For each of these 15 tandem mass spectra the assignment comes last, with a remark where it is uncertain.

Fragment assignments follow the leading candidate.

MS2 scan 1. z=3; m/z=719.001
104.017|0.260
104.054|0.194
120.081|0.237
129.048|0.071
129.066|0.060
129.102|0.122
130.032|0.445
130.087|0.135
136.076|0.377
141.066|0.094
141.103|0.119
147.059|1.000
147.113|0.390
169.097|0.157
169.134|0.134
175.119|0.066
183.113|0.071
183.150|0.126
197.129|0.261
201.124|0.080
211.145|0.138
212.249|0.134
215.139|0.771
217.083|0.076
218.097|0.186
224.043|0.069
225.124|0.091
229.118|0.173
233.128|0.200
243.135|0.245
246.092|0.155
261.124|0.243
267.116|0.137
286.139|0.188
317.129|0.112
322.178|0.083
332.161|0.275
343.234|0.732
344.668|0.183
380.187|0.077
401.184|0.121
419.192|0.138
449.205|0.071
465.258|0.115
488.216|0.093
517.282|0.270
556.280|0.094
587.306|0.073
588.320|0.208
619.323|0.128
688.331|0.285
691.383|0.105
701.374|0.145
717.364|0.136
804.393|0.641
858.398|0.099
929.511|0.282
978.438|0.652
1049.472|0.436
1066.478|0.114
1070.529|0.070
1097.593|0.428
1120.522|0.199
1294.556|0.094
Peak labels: y1 +K 147.113, y3 +PV 343.234, y4 +C[+71.0371] 517.282, y5 +A 588.320, y6 +E 717.364, y7 +S 804.393, y8 +C[+71.0371] 978.438, y9 +A 1049.472, y10 +A 1120.522, y11 +C[+71.0371] 1294.556, b2 +EL 243.135, y1-H2O 129.102, y1-NH3 130.087, b2-H2O 225.124, b3-H2O 322.178, b5-H2O 556.280, a2 215.139, int(PV-CO) 169.134, int(SL-H2O) 183.113, int(LP-CO) 183.150, int(PV) 197.129, int(SL) 201.124, int(LP) 211.145, int(SE) 217.083, int(C[+71.0371]A-CO) 218.097, int(PY-CO) 233.128, int(C[+71.0371]A) 246.092, int(PY) 261.124, int(C[+71.0371]AA) 317.129, int(PYA) 332.161, int(PYAS) 419.192, imm. Y 136.076
Candidates:
1. ELPYASSLC[+71.0371]AAC[+71.0371]SEAC[+71.0371]PVK	high, 90%

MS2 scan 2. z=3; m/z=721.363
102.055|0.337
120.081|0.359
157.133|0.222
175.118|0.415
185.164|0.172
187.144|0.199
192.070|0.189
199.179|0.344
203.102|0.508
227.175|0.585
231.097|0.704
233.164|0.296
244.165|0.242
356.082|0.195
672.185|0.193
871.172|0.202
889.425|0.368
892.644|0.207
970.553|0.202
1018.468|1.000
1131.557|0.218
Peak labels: y1 +R 175.118, y7 889.425, y8 +E 1018.468, y9 +I 1131.557, b2 +TE 231.097, a2 203.102, int(LI-CO) 199.179, int(LI) 227.175, imm. E 102.055
Candidates:
1. TEIVTSGLETIEDEDLIER	high, 90%
Formula: C91H152N22O38
Calculated mass: 2161.0638 Da

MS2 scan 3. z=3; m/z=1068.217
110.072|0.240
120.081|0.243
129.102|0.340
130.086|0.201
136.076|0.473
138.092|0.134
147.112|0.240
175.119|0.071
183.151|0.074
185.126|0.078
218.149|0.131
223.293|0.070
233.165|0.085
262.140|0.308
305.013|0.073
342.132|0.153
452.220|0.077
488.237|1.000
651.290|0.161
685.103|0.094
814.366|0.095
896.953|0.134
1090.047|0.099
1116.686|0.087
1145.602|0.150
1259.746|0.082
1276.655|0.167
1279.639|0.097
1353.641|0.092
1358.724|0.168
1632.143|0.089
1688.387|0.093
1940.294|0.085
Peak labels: y1 +K 147.112, y2 +D 262.140, y4 +PE 488.237, y5 +Y 651.290, y6 +Y 814.366, y22++ 1279.639, b15++ 896.953, b20++ 1145.602, b22++ +VY 1276.655, y1-H2O 129.102, y1-NH3 130.086, int(LA) 185.126, imm. F 120.081, imm. Y 136.076
Candidates:
1. IRDIFSGVIYDREIDELAALVYYPEDK	high, 90%
Formula: C147H224N34O46
Calculated mass: 3201.6234 Da

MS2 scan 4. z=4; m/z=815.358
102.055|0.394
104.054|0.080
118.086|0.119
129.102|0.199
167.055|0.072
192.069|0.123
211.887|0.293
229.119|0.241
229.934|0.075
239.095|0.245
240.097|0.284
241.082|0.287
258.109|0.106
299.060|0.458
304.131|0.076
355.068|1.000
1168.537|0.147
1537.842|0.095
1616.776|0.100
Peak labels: y1 +V 118.086, b11 1168.537, y2-H2O 229.119, a3 304.131, imm. E 102.055, imm. M 104.054
Candidates:
1. MAEEEHVATVALVEKNEEDENEEEQEEV	low, 60%
2. none of these	low, 40%

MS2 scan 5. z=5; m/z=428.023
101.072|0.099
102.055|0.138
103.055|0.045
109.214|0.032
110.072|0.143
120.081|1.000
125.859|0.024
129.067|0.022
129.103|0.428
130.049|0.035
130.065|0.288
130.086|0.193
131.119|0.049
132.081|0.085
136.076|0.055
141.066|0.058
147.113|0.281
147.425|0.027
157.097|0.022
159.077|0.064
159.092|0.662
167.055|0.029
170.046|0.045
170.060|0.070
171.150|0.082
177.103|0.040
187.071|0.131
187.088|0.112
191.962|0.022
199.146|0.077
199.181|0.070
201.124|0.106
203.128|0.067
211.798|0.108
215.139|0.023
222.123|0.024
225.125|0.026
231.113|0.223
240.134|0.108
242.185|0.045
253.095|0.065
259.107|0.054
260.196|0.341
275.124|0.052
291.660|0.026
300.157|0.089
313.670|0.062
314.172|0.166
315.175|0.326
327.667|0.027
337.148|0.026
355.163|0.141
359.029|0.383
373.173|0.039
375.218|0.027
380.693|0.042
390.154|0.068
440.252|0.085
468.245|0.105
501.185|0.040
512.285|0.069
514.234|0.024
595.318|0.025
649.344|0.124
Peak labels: y1 +K 147.113, y2 +L 260.196, y3 +D 375.218, y4 +H 512.285, y5 +H 649.344, y10++ 595.318, b3 +EKD 373.173, b3++ 187.088, y1-H2O 129.103, y1-NH3 130.086, y2-H2O 242.185, y6-NH3++ 380.693, b2-H2O 240.134, b3-H2O 355.163, b4-H2O 468.245, b5-H2O++ 327.667, a1 102.055, int(GE-CO) 159.077, int(GE) 187.071, int(HD) 253.095, int(HH) 275.124, int(GEL) 300.157, int(HHD) 390.154, imm. Q 101.072, imm. H 110.072, imm. F 120.081, imm. W 159.092
Candidates:
1. EKDIWQFGELLQHHDLK	high, 90%
Formula: C98H146N26O28
Calculated mass: 2135.0800 Da

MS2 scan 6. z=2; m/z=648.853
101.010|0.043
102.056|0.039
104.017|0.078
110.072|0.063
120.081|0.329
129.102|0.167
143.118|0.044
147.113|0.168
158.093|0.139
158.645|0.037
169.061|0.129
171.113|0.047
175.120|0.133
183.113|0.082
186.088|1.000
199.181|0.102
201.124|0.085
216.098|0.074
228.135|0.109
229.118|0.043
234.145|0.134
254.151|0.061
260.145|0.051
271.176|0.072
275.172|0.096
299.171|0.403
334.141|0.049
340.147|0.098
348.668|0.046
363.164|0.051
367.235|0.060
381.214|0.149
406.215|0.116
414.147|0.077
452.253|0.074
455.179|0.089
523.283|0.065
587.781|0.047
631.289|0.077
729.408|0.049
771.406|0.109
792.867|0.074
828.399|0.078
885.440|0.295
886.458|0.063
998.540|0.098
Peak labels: y1 +K 147.113, y2 +S 234.145, y3 +F 381.214, y4 +A 452.253, y5 +A 523.283, y7 +TF 771.406, y8 +N 885.440, y9 +I 998.540, b2 +AN 186.088, b3 +L 299.171, y1-H2O 129.102, b2-NH3 169.061, a2 158.093, a3 271.176, int(NT) 216.098, int(NL) 228.135, int(NTF) 363.164, imm. F 120.081
Candidates:
1. ANLINTFAAFSK	very high, 99%
Formula: C60H93N15O17
Calculated mass: 1295.6874 Da

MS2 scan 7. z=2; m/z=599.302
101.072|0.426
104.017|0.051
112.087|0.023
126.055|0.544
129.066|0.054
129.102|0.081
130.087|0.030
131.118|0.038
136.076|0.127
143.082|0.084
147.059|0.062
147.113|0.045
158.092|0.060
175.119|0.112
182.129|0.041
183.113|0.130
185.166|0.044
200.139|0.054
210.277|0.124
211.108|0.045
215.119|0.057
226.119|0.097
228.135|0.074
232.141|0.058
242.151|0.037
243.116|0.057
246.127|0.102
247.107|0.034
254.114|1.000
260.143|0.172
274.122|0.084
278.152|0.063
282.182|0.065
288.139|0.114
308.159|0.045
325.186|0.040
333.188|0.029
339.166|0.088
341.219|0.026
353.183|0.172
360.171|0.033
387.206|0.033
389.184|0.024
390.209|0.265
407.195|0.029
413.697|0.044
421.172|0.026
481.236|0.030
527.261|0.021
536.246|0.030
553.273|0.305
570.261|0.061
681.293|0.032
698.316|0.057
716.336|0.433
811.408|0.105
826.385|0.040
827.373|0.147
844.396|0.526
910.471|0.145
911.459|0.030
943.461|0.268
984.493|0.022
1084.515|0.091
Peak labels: y1 +K 147.113, y2 +M 278.152, y3 +E 407.195, y4 +Y 570.261, y5 +Q 698.316, y6 +I 811.408, y7 +V 910.471, y8 +C[+71.0371] 1084.515, b2 +IC[+71.0371] 288.139, b3 +V 387.206, y1-H2O 129.102, y1-NH3 130.087, y3-H2O 389.184, y5-NH3 681.293, a2 260.143, imm. Q 101.072, imm. Y 136.076
Candidates:
1. IC[+71.0371]VIQYEMK	high, 90%

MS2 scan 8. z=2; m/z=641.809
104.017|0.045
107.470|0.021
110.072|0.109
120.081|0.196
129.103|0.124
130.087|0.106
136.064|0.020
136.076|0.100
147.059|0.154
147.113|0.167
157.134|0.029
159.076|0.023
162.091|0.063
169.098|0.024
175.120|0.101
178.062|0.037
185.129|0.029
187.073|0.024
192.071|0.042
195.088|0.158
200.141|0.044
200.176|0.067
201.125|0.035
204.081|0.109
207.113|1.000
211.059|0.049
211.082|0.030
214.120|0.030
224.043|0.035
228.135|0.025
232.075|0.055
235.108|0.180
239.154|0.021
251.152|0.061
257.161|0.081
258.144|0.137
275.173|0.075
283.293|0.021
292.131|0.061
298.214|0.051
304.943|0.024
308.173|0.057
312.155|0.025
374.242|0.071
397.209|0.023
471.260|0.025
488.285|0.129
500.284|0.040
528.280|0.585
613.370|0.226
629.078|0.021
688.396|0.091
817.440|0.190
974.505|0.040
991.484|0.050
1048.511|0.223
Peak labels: y1 +K 147.113, y2 +Q 275.173, y3 +V 374.242, y4 +N 488.285, y6 +TV 688.396, y7 +E 817.440, y8 +C[+71.0371] 991.484, y9 +G 1048.511, b2 +SF 235.108, b3 +G 292.131, y1-H2O 129.103, y1-NH3 130.087, y2-H2O 257.161, y2-NH3 258.144, y4-NH3 471.260, a2 207.113, int(VQ-CO) 200.141, int(TV) 201.125, int(GC[+71.0371]-CO) 204.081, int(VN) 214.120, int(VQ) 228.135, int(GC[+71.0371]) 232.075, imm. F 120.081
Candidates:
1. SFGC[+71.0371]ETVNVQK	high, 90%

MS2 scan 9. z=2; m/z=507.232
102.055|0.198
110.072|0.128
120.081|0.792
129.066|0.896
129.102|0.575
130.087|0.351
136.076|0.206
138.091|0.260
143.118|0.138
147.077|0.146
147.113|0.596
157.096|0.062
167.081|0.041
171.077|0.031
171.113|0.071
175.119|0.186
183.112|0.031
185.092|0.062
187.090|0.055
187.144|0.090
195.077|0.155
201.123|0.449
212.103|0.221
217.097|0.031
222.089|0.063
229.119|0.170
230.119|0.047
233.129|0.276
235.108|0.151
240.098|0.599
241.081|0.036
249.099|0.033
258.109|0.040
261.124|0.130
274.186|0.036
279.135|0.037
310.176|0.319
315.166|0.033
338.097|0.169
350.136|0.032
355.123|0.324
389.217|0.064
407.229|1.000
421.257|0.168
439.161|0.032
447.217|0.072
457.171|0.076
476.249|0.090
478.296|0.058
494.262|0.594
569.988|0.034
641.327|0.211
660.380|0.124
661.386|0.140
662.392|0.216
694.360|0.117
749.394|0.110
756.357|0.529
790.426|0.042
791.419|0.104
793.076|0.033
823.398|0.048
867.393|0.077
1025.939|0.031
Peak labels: y1 +K 147.113, y2 +Y 310.176, y3 +P 407.229, y4 +S 494.262, y5 +F 641.327, y6 +D 756.357, b2 +EQ 258.109, y1-H2O 129.102, y1-NH3 130.087, y3-H2O 389.217, y4-H2O 476.249, y7-NH3 867.393, b2-H2O 240.098, b2-NH3 241.081, b3-H2O 355.123, a1 102.055, int(SP-CO) 157.096, int(SP-H2O) 167.081, int(SP) 185.092, int(FS-H2O) 217.097, int(PY-CO) 233.129, int(FS) 235.108, int(PY) 261.124, int(DFS) 350.136, imm. F 120.081, imm. Y 136.076
Candidates:
1. EQDFSPYK	very high, 99%
Formula: C46H64N10O16
Calculated mass: 1012.4502 Da

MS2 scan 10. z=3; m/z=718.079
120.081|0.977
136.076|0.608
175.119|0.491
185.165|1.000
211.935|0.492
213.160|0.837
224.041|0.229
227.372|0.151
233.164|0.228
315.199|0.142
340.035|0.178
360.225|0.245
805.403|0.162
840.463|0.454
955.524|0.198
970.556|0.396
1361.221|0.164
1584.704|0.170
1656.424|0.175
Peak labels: y1 +R 175.119, y16++ 840.463, b2 +VL 213.160, b3 +F 360.225, a2 185.165, imm. F 120.081
Candidates:
1. VLFIATANNLATIPGPLRDR	low, 60%
2. none of these	low, 40%

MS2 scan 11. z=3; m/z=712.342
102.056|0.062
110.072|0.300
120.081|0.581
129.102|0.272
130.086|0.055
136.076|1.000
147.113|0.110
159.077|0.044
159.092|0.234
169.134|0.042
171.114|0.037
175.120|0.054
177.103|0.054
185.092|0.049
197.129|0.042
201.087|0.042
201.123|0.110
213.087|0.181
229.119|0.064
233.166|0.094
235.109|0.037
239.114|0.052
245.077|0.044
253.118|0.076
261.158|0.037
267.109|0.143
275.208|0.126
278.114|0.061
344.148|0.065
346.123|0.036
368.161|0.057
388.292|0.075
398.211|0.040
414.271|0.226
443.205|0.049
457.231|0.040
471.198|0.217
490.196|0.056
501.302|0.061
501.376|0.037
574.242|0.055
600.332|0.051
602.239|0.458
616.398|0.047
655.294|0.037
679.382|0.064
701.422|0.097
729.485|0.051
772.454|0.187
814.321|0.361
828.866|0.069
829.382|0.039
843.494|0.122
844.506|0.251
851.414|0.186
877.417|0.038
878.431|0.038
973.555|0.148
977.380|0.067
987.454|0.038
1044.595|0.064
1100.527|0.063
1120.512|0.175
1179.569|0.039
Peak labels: y1 +K 147.113, y2 +K 275.208, y3 +I 388.292, y4 +I 501.376, y5 +D 616.398, y6 +L 729.485, y7 +D 844.506, y8 +E 973.555, y9 +A 1044.595, b2 +HE 267.109, b4 +GF 471.198, b5 +M 602.239, b7 +PD 814.321, b8 +Y 977.380, y1-H2O 129.102, y1-NH3 130.086, a2 239.114, a4 443.205, a5 574.242, int(PD-CO) 185.092, int(AE) 201.087, int(DL-CO) 201.123, int(PD) 213.087, int(DL) 229.119, int(ED) 245.077, int(YN) 278.114, int(DLD) 344.148, int(DLDI) 457.231, int(PDYN) 490.196, imm. E 102.056, imm. H 110.072, imm. F 120.081, imm. Y 136.076
Candidates:
1. HEGFMPDYNAEDLDIIKK	very high, 99%
Formula: C95H143N23O31S
Calculated mass: 2134.0041 Da

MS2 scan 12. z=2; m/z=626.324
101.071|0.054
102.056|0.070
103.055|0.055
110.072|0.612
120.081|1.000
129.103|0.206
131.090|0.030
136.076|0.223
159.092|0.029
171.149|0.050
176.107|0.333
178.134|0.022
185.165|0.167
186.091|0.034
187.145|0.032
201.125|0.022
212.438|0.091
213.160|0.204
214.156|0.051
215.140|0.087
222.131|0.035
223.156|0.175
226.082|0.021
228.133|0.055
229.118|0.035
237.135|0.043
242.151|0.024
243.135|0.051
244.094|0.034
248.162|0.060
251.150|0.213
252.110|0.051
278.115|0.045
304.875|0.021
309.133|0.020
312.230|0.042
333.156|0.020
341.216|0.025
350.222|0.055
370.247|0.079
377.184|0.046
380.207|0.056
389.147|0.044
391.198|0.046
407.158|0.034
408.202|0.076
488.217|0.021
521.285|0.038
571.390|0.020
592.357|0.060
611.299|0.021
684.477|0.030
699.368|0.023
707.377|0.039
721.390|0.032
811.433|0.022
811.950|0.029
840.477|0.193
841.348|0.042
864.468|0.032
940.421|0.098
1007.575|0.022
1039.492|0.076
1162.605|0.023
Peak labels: y5 611.299, y7 +DD 841.348, y8 +V 940.421, y9 +V 1039.492, b2 +VL 213.160, b3 +V 312.230, a2 185.165, imm. F 120.081
Candidates:
1. VLVVDDSAFMR	high, 90%
Formula: C55H90N14O17S
Calculated mass: 1250.6329 Da

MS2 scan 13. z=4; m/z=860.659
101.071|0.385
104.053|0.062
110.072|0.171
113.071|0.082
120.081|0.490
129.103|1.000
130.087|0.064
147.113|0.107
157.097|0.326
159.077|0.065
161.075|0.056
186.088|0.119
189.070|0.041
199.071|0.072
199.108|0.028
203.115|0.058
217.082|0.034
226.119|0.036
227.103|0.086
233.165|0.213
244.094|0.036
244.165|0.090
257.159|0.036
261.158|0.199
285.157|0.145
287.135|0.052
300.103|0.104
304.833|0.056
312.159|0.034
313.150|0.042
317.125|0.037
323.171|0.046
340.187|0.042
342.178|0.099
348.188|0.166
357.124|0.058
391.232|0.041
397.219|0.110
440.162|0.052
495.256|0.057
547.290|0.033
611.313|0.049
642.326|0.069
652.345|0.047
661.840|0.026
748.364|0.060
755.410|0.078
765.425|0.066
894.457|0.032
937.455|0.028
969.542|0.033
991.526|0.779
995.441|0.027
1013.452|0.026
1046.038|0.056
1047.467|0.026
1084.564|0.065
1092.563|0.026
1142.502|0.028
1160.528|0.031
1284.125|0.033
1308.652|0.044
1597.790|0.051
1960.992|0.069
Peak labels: y1 +K 147.113, y2 +N 261.158, y3 +S 348.188, y4 +F 495.256, y5 +F 642.326, y6 +L 755.410, y8 +TI 969.542, y9 +D 1084.564, y10++ +H 611.313, y11++ +T 661.840, y14 +STS 1597.790, b2 +GV 157.097, b3 +Q 285.157, b4 +G 342.178, y1-NH3 130.087, y5-NH3++ 313.150, a2 129.103, a3 257.159, int(GT) 159.077, int(GM-CO) 161.075, int(QG) 186.088, int(GM) 189.070, int(DT-H2O) 199.071, int(DT) 217.082, int(NE) 244.094, imm. Q 101.071, imm. M 104.053, imm. H 110.072, imm. F 120.081
Candidates:
1. GVQGMGTNEDDFVEHLISTSTHDTILFFSNK	very high, 99%
Formula: C150H227N39O52S
Calculated mass: 3438.6038 Da

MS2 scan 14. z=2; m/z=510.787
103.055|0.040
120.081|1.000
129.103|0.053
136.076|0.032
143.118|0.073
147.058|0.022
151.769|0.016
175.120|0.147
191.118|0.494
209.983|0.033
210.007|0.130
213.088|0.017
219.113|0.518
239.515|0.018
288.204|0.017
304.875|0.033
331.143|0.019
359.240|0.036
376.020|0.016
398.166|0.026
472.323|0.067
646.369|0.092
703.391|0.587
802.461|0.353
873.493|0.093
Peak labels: y1 +R 175.120, y2 +I 288.204, y3 +A 359.240, y4 +L 472.323, y5 +C[+71.0371] 646.369, y6 +G 703.391, y7 +V 802.461, y8 +A 873.493, b2 +FA 219.113, a2 191.118, int(VGC[+71.0371]) 331.143, imm. F 120.081
Candidates:
1. FAVGC[+71.0371]LAIR	high, 90%

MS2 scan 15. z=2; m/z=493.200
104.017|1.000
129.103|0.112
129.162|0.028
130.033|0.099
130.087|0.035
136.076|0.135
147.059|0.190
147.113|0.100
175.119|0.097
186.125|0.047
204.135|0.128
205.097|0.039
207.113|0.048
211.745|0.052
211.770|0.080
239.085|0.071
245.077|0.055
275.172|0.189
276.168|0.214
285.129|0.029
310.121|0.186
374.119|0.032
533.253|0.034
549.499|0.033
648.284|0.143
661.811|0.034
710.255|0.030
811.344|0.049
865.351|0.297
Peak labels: y1 +K 147.113, y2 +G 204.135, y3 +A 275.172, y5 +EE 533.253, y6 +D 648.284, y7 +Y 811.344, y1-H2O 129.103, y1-NH3 130.087, y2-H2O 186.125, a1 147.059, a2 310.121, int(DEE) 374.119, imm. Y 136.076
Candidates:
1. C[+71.0371]YDEEAGK	high, 90%

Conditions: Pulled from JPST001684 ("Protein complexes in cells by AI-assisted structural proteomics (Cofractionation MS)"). The biological source of the sample is Bacillus subtilis subsp. subtilis str. 168. Cleaved with trypsin. Data were collected on Q Exactive.